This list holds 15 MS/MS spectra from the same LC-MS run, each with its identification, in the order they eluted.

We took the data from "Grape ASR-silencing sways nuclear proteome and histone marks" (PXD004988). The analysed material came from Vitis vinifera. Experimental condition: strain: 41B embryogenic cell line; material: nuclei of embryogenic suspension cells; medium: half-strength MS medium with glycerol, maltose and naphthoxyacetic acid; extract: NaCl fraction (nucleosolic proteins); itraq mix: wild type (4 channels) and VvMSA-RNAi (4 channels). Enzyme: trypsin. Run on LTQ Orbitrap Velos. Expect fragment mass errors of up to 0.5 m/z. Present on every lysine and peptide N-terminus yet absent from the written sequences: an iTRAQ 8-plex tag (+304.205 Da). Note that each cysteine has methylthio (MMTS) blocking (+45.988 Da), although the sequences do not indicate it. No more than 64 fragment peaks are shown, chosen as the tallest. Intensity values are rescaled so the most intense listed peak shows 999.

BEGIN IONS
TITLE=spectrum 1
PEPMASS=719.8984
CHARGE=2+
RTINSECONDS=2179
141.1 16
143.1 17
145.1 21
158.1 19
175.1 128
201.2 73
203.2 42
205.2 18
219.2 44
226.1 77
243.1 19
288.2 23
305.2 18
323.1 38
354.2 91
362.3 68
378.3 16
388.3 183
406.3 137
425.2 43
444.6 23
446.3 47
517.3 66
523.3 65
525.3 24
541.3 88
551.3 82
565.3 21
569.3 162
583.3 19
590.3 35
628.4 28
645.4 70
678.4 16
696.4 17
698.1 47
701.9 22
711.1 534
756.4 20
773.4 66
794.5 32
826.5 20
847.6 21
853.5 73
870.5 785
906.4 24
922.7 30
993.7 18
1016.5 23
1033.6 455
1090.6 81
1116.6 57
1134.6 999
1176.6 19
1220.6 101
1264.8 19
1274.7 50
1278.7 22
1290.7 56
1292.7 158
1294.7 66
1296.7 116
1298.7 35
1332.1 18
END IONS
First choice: TYPQQAGTIR - 0.99
Intensity explained: 66% | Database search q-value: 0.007
Fragment annotation: 175.1 is y1+; 288.2 is y2+; 323.1 is y6++; 378.3 is a1+; 406.3 is b1+; 446.3 is y4+; 541.3 is a2+; 551.3 is b2-H2O+; 569.3 is b2+; 628.4 is y6-NH3+; 645.4 is y6+; 711.1 is p-H2O++; 756.4 is y7-NH3+; 773.4 is y7+; 794.5 is b4+; 853.5 is y8-NH3+; 870.5 is y8+; 1016.5 is y9-NH3+; 1033.6 is y9+; 1134.6 is b8-NH3+; 1264.8 is b9+

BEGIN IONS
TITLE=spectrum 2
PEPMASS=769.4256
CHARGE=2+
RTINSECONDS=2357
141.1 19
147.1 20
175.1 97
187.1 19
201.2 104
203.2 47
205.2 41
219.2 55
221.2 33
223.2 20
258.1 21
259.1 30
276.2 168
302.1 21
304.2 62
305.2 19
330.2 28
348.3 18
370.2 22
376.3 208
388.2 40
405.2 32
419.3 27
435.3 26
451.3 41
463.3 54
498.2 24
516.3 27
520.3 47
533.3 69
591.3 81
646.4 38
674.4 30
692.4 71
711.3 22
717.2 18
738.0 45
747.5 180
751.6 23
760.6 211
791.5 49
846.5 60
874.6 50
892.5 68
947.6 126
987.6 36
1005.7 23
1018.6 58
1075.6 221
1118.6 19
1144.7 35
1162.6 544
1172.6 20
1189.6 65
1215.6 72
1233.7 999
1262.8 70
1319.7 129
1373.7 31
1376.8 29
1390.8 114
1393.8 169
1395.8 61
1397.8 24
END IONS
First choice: ASGATVTIQETR - 0.99
Intensity explained: 53% | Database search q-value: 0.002
Fragment annotation: 175.1 is y1+; 258.1 is y2-H2O+; 259.1 is y2-NH3+; 276.2 is y2+; 348.3 is a1+; 376.3 is b1+; 388.2 is y3-NH3+; 405.2 is y3+; 435.3 is a2+; 463.3 is b2+; 516.3 is y4-NH3+; 520.3 is b3+; 533.3 is y4+; 591.3 is b4+; 646.4 is y5+; 674.4 is b5-H2O+; 692.4 is b5+; 747.5 is y6+; 760.6 is p-H2O++; 791.5 is b6+; 846.5 is y7+; 874.6 is b7-H2O+; 892.5 is b7+; 947.6 is y8+; 987.6 is b8-H2O+; 1005.7 is b8+; 1018.6 is y9+; 1075.6 is y10+; 1144.7 is y11-H2O+; 1162.6 is y11+; 1262.8 is b10+

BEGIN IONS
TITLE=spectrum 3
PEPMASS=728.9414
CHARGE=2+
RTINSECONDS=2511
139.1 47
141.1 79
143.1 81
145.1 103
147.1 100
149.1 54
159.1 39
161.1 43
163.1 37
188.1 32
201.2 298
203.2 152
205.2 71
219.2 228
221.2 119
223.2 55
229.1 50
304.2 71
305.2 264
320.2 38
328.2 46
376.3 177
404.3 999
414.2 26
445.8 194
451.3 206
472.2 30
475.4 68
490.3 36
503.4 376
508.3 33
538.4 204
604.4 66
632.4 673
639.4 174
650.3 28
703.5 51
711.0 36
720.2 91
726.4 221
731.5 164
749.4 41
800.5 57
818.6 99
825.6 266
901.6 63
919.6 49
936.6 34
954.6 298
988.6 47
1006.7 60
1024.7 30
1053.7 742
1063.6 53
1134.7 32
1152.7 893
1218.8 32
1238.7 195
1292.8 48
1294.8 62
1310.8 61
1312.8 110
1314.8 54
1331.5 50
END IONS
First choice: VVEVSTSK - 0.99
Intensity explained: 56% | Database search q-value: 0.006
Fragment annotation: 376.3 is a1+; 404.3 is b1+; 451.3 is y1+; 475.4 is a2+; 503.4 is b2+; 538.4 is y2+; 604.4 is a3+; 632.4 is b3+; 639.4 is y3+; 703.5 is a4+; 720.2 is p-H2O++; 726.4 is y4+; 731.5 is b4+; 800.5 is b5-H2O+; 818.6 is b5+; 825.6 is y5+; 901.6 is b6-H2O+; 919.6 is b6+; 936.6 is y6-H2O+; 954.6 is y6+; 988.6 is b7-H2O+; 1006.7 is b7+; 1053.7 is y7+

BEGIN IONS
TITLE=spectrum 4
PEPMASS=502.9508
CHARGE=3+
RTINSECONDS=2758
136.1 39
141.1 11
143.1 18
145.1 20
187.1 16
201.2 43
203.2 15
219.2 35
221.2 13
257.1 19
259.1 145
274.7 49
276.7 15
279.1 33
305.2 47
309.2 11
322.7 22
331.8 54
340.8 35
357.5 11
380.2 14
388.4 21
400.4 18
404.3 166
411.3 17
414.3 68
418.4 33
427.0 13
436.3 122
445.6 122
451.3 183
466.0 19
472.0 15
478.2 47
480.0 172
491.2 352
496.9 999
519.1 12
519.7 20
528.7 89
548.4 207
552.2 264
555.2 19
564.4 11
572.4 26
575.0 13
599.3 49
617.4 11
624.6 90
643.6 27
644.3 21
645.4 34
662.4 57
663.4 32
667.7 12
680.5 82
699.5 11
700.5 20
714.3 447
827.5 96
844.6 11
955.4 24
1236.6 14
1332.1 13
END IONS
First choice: MYDIQTK - 0.98
Intensity explained: 56% | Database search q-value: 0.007
Fragment annotation: 136.1 is imm(Y); 340.8 is y3++; 388.4 is y4-H2O++; 414.3 is b4++; 436.3 is b1+; 451.3 is y1+; 478.2 is b5++; 496.9 is p-H2O+++; 519.7 is b6-H2O++; 528.7 is b6++; 552.2 is y2+; 599.3 is b2+; 662.4 is y3-H2O+; 680.5 is y3+; 714.3 is b3+; 827.5 is b4+; 955.4 is b5+

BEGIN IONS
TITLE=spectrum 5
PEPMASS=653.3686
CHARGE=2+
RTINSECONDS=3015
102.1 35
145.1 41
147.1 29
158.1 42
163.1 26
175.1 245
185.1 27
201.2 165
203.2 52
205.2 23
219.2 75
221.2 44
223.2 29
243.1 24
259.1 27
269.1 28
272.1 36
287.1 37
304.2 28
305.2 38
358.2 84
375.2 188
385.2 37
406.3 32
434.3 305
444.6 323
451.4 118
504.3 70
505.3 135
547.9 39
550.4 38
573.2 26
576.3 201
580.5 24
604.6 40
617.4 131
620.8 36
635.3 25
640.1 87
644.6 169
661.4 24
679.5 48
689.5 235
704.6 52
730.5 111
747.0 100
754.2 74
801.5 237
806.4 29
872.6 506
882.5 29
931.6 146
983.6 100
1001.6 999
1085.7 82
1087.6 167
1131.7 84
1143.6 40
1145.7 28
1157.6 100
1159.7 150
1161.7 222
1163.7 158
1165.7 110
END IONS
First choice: EAALLEAER - 0.99
Intensity explained: 43% | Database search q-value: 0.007
Fragment annotation: 158.1 is y1-NH3+; 175.1 is y1+; 287.1 is y2-NH3+; 304.2 is y2+; 358.2 is y3-NH3+; 375.2 is y3+; 406.3 is a1+; 434.3 is b1+; 504.3 is y4+; 505.3 is b2+; 576.3 is b3+; 617.4 is y5+; 644.6 is p-H2O++; 661.4 is a4+; 689.5 is b4+; 730.5 is y6+; 801.5 is y7+; 872.6 is y8+; 931.6 is b6+; 1131.7 is b8+

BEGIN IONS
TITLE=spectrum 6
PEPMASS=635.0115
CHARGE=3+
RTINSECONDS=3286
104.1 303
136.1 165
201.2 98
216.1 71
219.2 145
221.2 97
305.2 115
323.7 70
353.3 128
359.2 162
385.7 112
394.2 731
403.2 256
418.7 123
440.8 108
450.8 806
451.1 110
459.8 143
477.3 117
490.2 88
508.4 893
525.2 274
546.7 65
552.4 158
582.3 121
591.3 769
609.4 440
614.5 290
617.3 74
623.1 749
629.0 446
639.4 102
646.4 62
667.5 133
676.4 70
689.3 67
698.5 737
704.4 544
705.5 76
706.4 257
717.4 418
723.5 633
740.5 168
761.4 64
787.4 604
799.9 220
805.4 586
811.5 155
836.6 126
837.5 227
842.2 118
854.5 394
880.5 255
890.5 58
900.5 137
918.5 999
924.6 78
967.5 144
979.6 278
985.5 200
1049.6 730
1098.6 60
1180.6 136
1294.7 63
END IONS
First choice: GDNITLMMNTGK - 0.99
Intensity explained: 66% | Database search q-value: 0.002
Fragment annotation: 104.1 is imm(M); 305.2 is y3++; 403.2 is b5++; 450.8 is b6-H2O++; 459.8 is b6++; 477.3 is b2+; 508.4 is y2+; 525.2 is b7++; 591.3 is b3+ or b8++; 609.4 is y3+; 629.0 is p-H2O+++; 676.4 is a4+; 689.3 is b10-H2O++; 698.5 is b10++; 704.4 is b4+; 706.4 is y4-NH3+; 723.5 is y4+; 787.4 is b5-H2O+; 805.4 is b5+; 836.6 is y5-H2O+; 837.5 is y5-NH3+; 854.5 is y5+; 890.5 is a6+; 900.5 is b6-H2O+; 918.5 is b6+; 967.5 is y6-H2O+; 985.5 is y6+; 1049.6 is b7+; 1098.6 is y7+; 1180.6 is b8+

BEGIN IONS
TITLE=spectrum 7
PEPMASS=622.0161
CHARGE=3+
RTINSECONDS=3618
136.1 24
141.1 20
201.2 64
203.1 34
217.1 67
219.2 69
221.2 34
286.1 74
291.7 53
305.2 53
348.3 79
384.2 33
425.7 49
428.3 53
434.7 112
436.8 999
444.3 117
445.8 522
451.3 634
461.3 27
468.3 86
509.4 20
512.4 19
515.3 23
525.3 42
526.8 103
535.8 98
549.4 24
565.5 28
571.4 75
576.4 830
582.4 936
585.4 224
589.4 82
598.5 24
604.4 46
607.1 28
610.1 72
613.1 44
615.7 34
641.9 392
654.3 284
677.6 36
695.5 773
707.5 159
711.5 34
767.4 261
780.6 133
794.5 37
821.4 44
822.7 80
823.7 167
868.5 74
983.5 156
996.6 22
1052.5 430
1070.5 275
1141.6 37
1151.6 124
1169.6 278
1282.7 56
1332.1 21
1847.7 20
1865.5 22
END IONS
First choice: YGEITDSVIMK - 0.99
Intensity explained: 67% | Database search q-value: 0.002
Fragment annotation: 136.1 is imm(Y); 291.7 is y2++; 348.3 is y3++; 384.2 is b4++; 425.7 is b5-H2O++; 434.7 is b5++; 451.3 is y1+; 468.3 is b1+; 525.3 is b2+; 526.8 is b7-H2O++; 535.8 is b7++; 549.4 is y7++; 576.4 is b8-H2O++; 582.4 is y2+; 585.4 is b8++; 641.9 is b9++; 654.3 is b3+; 695.5 is y3+; 707.5 is b10++; 767.4 is b4+; 794.5 is y4+; 868.5 is b5+; 983.5 is b6+; 996.6 is y6+; 1052.5 is b7-H2O+; 1070.5 is b7+; 1151.6 is b8-H2O+; 1169.6 is b8+; 1282.7 is b9+

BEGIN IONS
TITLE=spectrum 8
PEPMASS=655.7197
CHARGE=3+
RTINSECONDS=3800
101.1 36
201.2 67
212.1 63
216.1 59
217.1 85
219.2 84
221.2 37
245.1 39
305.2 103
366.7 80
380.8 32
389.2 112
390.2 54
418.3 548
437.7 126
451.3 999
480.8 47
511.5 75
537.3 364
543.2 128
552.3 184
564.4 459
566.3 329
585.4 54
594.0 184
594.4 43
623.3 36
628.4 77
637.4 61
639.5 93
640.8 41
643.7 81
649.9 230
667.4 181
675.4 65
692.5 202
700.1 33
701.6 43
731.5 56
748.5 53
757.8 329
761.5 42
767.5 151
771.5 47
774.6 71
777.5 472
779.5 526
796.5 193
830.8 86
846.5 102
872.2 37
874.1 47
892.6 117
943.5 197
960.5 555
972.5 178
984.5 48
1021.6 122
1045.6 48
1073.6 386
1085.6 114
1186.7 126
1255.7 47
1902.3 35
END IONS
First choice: LPTDDNLLSQIK - 0.99
Intensity explained: 58% | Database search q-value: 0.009
Fragment annotation: 366.7 is b4++; 418.3 is b1+; 451.3 is y1+; 480.8 is b6++; 537.3 is b7++; 564.4 is y2+; 594.0 is b8++; 628.4 is b9-H2O++; 637.4 is b9++; 649.9 is p-H2O+++; 692.5 is y3+; 701.6 is b10++; 731.5 is b4+; 757.8 is b11++; 761.5 is y4-H2O+; 774.6 is y11++; 779.5 is y4+; 846.5 is b5+; 892.6 is y5+; 960.5 is b6+; 1073.6 is b7+; 1186.7 is b8+; 1255.7 is b9-H2O+

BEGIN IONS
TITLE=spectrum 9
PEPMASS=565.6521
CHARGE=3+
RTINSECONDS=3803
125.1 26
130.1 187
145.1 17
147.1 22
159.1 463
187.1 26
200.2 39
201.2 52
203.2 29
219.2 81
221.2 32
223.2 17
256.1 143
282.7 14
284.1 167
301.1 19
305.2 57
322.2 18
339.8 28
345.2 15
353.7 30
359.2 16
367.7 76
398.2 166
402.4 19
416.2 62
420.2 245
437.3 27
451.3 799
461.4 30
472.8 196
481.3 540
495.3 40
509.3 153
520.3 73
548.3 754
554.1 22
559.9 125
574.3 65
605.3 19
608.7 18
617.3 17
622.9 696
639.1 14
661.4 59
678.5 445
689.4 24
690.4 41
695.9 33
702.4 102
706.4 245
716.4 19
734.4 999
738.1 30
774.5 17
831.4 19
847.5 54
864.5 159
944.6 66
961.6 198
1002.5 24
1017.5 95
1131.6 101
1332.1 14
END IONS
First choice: DQWPWNIK - 0.99
Intensity explained: 78% | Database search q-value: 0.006
Fragment annotation: 159.1 is imm(W); 339.8 is y3++; 367.7 is b3++; 416.2 is b4++; 420.2 is b1+; 451.3 is y1+; 481.3 is y5++; 509.3 is b5++; 520.3 is a2+; 548.3 is b2+; 559.9 is p-H2O+++; 574.3 is y6++; 622.9 is b7++; 661.4 is y3-NH3+; 678.5 is y3+; 706.4 is a3+; 734.4 is b3+; 831.4 is b4+; 847.5 is y4-NH3+; 864.5 is y4+; 944.6 is y5-NH3+; 961.6 is y5+; 1017.5 is b5+; 1131.6 is b6+

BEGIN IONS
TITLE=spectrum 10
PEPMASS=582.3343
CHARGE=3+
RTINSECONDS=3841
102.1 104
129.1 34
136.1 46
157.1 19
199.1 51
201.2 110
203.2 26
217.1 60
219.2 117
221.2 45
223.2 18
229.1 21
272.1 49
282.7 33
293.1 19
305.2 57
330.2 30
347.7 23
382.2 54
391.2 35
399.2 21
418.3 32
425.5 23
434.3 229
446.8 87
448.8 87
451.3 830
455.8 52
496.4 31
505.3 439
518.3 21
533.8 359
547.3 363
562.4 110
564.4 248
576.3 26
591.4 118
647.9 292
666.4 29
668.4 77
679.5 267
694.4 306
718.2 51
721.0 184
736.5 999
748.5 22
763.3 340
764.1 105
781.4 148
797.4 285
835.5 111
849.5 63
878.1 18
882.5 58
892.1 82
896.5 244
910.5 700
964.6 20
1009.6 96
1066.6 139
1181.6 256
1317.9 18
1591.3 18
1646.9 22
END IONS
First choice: ELFSEVGDLK - 0.99
Intensity explained: 65% | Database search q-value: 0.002
Fragment annotation: 282.7 is y2++; 347.7 is b3++; 391.2 is b4++; 418.3 is y5++; 434.3 is b1+; 446.8 is b5-H2O++; 451.3 is y1+; 455.8 is b5++; 496.4 is b6-H2O++; 505.3 is b6++; 533.8 is b7++; 547.3 is b2+; 564.4 is y2+; 576.3 is p-H2O+++; 666.4 is a3+; 679.5 is y3+; 694.4 is b3+; 736.5 is y4+; 781.4 is b4+; 835.5 is y5+; 910.5 is b5+; 964.6 is y6+; 1009.6 is b6+; 1066.6 is b7+; 1181.6 is b8+

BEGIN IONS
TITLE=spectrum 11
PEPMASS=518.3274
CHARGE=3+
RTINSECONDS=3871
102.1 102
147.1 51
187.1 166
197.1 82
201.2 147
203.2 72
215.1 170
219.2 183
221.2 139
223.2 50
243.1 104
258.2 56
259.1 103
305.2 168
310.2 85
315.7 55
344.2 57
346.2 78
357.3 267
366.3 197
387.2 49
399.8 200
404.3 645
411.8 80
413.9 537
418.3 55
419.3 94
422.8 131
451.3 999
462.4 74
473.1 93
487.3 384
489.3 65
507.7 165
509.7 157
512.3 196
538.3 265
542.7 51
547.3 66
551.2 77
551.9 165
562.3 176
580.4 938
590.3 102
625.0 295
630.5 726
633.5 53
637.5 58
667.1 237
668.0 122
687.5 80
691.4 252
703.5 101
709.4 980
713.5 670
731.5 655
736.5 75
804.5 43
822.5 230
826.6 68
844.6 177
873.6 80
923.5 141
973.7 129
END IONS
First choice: VLLTLEEK - 0.99
Intensity explained: 66% | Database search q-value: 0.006
Fragment annotation: 357.3 is b4-H2O++; 366.3 is b4++; 404.3 is b1+; 411.8 is y4++; 413.9 is b5-H2O++; 422.8 is b5++; 451.3 is y1+; 462.4 is y5++; 487.3 is b6++; 489.3 is a2+; 551.9 is b7++; 562.3 is y2-H2O+; 580.4 is y2+; 630.5 is b3+; 691.4 is y3-H2O+; 709.4 is y3+; 713.5 is b4-H2O+; 731.5 is b4+; 804.5 is y4-H2O+; 822.5 is y4+; 826.6 is b5-H2O+; 844.6 is b5+; 923.5 is y5+; 973.7 is b6+

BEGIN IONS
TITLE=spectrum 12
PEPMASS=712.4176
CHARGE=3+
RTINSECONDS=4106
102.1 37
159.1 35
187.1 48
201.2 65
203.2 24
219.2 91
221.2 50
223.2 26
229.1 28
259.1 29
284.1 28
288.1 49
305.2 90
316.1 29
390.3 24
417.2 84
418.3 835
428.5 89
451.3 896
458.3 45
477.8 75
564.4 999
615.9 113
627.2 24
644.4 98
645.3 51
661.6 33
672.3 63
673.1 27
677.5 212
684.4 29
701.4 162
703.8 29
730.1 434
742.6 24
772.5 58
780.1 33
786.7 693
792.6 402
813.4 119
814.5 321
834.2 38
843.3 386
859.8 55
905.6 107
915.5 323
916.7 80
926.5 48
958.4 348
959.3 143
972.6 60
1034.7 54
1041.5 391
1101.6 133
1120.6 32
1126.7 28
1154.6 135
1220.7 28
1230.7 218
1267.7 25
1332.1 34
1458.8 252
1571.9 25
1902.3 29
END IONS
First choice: LPEGITGEELDIIK - 0.99
Intensity explained: 75% | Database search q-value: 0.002
Fragment annotation: 390.3 is a1+; 418.3 is b1+; 451.3 is y1+; 458.3 is b6++; 477.8 is b7-H2O++; 564.4 is y2+; 615.9 is b9++; 644.4 is b3+; 645.3 is b3+ isotope; 661.6 is y9++; 672.3 is b10++; 677.5 is y3+; 701.4 is b4+; 730.1 is b11++; 786.7 is b12++; 792.6 is y4+; 814.5 is b5+; 834.2 is b13-H2O++; 843.3 is b13++; 859.8 is y13++; 905.6 is y5+; 915.5 is b6+; 916.7 is b6+ isotope; 972.6 is b7+; 1034.7 is y6+; 1101.6 is b8+; 1220.7 is y8+; 1230.7 is b9+; 1458.8 is b11+; 1571.9 is b12+

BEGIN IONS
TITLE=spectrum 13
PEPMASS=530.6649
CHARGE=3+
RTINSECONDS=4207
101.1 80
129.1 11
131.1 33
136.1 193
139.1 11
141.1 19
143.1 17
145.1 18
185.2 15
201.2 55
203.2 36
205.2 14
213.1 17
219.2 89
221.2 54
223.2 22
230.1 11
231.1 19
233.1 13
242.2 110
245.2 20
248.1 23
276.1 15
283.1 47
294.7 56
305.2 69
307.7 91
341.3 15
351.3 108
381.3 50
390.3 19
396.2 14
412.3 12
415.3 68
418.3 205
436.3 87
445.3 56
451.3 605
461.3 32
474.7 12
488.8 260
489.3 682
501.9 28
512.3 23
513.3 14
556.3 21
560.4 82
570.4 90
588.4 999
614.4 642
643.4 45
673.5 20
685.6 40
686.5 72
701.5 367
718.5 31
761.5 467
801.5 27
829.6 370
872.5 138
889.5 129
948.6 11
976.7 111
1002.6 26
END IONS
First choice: LAVLQFYK - 0.99
Intensity explained: 81% | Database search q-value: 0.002
Fragment annotation: 136.1 is imm(Y); 307.7 is y2++; 351.3 is b4++; 381.3 is y3++; 415.3 is b5++; 418.3 is b1+; 445.3 is y4++; 451.3 is y1+; 461.3 is a2+; 488.8 is b6++; 489.3 is b2+; 501.9 is y5++; 560.4 is a3+; 570.4 is b7++ or b3-H2O+; 588.4 is b3+; 614.4 is y2+; 701.5 is b4+; 761.5 is y3+; 829.6 is b5+; 872.5 is y4-NH3+; 889.5 is y4+; 976.7 is b6+; 1002.6 is y5+

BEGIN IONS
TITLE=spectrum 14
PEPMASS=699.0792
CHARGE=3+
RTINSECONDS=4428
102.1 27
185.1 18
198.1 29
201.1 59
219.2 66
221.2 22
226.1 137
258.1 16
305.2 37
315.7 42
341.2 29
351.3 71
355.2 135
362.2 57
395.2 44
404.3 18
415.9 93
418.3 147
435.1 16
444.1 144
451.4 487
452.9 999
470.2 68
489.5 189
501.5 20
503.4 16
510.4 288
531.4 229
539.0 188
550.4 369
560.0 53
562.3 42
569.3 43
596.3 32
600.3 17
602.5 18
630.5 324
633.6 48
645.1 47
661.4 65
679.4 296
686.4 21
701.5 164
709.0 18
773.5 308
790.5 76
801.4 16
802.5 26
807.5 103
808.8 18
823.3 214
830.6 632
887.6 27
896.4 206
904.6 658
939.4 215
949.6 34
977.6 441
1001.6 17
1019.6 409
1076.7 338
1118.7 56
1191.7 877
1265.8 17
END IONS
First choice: LLVAEFVDPQEVK - 0.99
Intensity explained: 86% | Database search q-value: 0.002
Fragment annotation: 226.1 is y1++; 315.7 is b3++; 351.3 is b4++; 415.9 is b5++; 418.3 is b1+; 451.4 is y1+; 452.9 is y5++; 489.5 is b6++; 501.5 is y6-H2O++; 503.4 is a2+; 510.4 is y6++; 531.4 is b2+; 539.0 is b7++; 550.4 is y2+; 560.0 is y7++; 596.3 is b8++; 602.5 is a3+; 630.5 is b3+; 633.6 is y8++; 645.1 is b9++; 661.4 is y3-H2O+; 679.4 is y3+; 701.5 is b4+; 773.5 is b11++; 790.5 is y4-NH3+; 802.5 is a5+; 807.5 is y4+; 823.3 is b12++; 830.6 is b5+; 887.6 is y5-NH3+; 904.6 is y5+; 977.6 is b6+; 1019.6 is y6+; 1076.7 is b7+; 1118.7 is y7+; 1191.7 is b8+; 1265.8 is y8+

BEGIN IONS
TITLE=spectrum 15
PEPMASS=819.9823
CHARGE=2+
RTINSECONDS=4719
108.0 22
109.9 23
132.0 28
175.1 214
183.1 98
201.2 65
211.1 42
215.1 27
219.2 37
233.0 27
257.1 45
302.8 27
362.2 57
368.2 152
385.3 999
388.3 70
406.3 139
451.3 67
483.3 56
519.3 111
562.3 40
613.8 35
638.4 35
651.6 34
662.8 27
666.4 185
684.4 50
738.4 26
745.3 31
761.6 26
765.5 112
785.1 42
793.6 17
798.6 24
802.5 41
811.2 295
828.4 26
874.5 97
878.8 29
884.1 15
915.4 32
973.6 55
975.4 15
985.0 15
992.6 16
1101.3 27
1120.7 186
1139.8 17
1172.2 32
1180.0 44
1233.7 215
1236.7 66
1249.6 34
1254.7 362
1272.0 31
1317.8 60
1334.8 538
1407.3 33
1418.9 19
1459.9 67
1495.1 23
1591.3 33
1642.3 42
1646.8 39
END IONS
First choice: TLFVINFDPIR - 0.90
Intensity explained: 70% | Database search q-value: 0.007
Fragment annotation: 175.1 is y1+; 368.2 is y3-NH3+; 385.3 is y3+; 406.3 is b1+; 483.3 is y4-NH3+; 519.3 is b2+; 638.4 is a3+; 666.4 is b3+; 765.5 is b4+; 811.2 is p-H2O++; 874.5 is y7+; 973.6 is y8+; 992.6 is b6+; 1120.7 is y9+; 1139.8 is b7+; 1233.7 is y10+; 1236.7 is b8-H2O+; 1254.7 is b8+; 1334.8 is b9-NH3+